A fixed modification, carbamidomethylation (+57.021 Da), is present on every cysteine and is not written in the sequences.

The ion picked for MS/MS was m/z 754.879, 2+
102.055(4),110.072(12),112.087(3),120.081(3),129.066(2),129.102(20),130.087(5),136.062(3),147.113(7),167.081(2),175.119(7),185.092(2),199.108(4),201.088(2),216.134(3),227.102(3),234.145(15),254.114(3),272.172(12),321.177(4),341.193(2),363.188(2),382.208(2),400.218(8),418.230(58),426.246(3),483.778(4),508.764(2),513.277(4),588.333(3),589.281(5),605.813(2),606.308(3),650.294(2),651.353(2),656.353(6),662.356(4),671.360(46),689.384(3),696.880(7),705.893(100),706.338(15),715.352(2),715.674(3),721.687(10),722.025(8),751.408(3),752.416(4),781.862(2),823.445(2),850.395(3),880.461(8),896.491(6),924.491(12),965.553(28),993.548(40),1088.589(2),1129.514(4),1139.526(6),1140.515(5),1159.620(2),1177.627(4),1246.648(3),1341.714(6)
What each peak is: nothing assigned
Potential peptides: not identified
Observed mass: 1507.743 Da

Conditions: Material from Homo sapiens was analysed. Experimental condition: material: cultured cells (cell line). Instrument: Q Exactive HF.